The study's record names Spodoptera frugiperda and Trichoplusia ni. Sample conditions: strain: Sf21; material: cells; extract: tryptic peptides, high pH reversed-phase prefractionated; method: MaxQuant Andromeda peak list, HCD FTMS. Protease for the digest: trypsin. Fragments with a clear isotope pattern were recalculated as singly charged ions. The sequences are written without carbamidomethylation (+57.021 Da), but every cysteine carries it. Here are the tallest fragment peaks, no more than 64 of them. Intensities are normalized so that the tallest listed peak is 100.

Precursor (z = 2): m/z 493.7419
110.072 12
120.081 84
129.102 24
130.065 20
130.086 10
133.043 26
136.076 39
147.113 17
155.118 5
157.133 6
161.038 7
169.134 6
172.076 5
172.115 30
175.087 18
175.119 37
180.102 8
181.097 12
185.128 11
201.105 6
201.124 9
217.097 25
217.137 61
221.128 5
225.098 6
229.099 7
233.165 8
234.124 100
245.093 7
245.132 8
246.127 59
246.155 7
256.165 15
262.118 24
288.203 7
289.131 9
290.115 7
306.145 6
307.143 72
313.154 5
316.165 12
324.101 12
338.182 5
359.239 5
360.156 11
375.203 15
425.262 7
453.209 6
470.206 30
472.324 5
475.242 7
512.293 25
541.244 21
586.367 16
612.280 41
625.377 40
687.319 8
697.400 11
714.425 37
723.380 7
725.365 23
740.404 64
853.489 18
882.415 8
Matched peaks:
147.113: y1 +K
307.143: y2 +C
470.206: y3 +Y
541.244: y4 +A
612.280: y5 +A
725.365: y6 +L
262.118: b2 +NF
375.203: b3 +L
129.102: y1-H2O
130.086: y1-NH3
289.131: y2-H2O
290.115: y2-NH3
245.093: b2-NH3
234.124: a2
256.165: int. LAA
306.145: int. AAY
120.081: imm(F)
133.043: imm(C(cam))
136.076: imm(Y)
Candidate: NFLAAYCK
Estimated confidence: confident, 99%
Alternatives: nothing close
Modifications: only the fixed ones | Formula: C45H67N11O12S | Calculated mass: 985.4691 Da | Mass error: +0.1 ppm | Intensity explained: 45% | Bond coverage: 6 of 7 | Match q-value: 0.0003 | Residues whose order the peaks leave open: N1-F2